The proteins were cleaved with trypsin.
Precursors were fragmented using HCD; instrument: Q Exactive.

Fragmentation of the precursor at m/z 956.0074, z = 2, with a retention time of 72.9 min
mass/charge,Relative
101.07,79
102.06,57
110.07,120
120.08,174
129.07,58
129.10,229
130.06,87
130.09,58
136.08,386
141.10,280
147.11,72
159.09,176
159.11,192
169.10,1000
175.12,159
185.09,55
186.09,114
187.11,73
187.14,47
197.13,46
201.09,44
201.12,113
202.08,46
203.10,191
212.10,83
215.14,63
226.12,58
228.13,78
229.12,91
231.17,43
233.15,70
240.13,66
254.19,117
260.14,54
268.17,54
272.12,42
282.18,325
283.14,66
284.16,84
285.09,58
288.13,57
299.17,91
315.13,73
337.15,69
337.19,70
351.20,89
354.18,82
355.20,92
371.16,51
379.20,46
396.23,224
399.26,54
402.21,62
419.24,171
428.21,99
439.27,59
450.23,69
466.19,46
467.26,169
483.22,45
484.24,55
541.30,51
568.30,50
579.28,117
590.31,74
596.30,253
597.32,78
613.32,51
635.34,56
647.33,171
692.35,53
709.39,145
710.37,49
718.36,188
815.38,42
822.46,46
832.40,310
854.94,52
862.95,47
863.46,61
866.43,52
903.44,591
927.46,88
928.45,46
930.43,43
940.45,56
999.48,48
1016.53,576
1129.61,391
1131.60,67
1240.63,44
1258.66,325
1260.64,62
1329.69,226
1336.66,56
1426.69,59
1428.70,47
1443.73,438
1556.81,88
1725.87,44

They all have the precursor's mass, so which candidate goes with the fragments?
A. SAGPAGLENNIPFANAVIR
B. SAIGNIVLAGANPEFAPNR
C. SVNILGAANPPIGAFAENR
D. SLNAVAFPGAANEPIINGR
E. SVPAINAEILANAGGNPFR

E: SVPAINAEILANAGGNPFR.

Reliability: 99%
Explained peaks: 175.12 [y1], 419.24 [y3], 590.31 [y5], 647.33 [y6], 718.36 [y7], 832.40 [y8], 903.44 [y9], 1016.53 [y10], 1129.61 [y11], 1258.66 [y12], 1329.69 [y13], 1443.73 [y14], 1556.81 [y15], 862.95 [y17++], 187.11 [b2], 284.16 [b3], 355.20 [b4], 402.21 [y3-NH3], 815.38 [y8-NH3], 1240.63 [y12-H2O], 169.10 [b2-H2O], 337.19 [b4-H2O], 159.11 [a2], 101.07 [int AG-CO], 129.07 [int AG], 186.09 [int NA], 197.13 [int VP], 201.09 [int AE], 212.10 [int NP], 228.13 [int IN], 268.17 [int VPA], 282.18 [int PAI], 299.17 [int AIN], 315.13 [int NAE], 396.23 [int PAIN], 428.21 [int INAE], 467.26 [int PAINA], 596.30 [int PAINAE], 102.06 [immonium E], 120.08 [immonium F], 863.46 [y17++ isotope]